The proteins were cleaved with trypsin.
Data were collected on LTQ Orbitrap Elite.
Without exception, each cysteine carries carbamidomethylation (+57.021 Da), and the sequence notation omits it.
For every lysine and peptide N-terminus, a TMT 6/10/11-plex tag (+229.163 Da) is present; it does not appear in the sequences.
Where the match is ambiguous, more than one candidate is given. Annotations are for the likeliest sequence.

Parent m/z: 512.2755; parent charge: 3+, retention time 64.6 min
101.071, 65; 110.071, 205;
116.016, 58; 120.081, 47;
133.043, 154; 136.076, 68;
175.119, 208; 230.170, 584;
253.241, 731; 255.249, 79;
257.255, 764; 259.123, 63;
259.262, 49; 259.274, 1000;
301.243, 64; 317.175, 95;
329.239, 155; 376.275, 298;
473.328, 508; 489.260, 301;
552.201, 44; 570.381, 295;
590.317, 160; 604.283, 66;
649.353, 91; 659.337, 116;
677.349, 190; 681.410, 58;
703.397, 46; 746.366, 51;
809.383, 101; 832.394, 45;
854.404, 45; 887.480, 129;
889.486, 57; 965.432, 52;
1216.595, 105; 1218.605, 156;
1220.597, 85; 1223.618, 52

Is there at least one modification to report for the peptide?
Modifications to report: none.

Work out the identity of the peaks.
y1 at 376.275, y2 at 473.328, y3 at 570.381, b1 at 329.239, b3 at 590.317, b4 at 677.349, b6 at 965.432, y4-17 at 681.410, b4-18 at 659.337, a1 at 301.243, a4 at 649.353, imm Q at 101.071, imm C(cam) at 133.043, intact tag at 230.170

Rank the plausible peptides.
VCTSCQPPK
Confidence in the match: 0.99